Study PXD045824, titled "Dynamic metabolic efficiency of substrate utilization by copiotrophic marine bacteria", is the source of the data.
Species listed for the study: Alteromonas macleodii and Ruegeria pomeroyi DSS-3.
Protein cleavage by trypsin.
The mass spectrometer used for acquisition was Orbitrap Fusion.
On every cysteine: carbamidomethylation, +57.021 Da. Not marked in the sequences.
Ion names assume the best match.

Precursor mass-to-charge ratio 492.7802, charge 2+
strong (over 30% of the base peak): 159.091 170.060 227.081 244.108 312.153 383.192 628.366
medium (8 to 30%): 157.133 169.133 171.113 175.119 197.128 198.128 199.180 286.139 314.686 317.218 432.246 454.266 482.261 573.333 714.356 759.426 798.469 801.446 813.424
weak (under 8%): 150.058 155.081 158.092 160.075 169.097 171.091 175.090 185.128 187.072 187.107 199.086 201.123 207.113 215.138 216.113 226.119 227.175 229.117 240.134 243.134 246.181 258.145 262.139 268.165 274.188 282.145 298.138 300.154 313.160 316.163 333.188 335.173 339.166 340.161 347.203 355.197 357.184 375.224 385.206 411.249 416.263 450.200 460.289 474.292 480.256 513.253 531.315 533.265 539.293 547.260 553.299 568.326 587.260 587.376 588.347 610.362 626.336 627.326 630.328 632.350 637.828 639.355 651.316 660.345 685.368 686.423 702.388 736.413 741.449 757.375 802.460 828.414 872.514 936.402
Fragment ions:
immonium W 159.091
a2 216.113
b2 244.108
y2 246.181
internal GIP 268.165
internal VDA 286.139
internal PVD 312.153
y6^2+ 314.686
y3 317.218
internal PVDA 383.192
internal VDAV 385.206
y4 432.246
internal PVDAV 482.261
y5 531.315
y6 628.366
y7 741.449
y8 798.469
Sequence: WGIPVDAVK - 99%
Mods: none
Molecular formula: C47H73N11O12
Theoretical neutral mass: 983.5440 Da
Mass error: +1.9 ppm
Matched intensity: 48%
Cleavages seen: 7 of 8
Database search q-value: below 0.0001
Source protein: Xanthine dehydrogenase family protein, large subunit (SPOA0414, Q5LKG7)
Organism: Ruegeria pomeroyi
Measured neutral mass: 983.546 Da
Looks chimeric with: TGWHGIVTGPEAMLSNHR, 4+, precursor 491.50. Ions: y1 175.119, y4 513.253, y5 626.336, y6 757.375, y7 828.414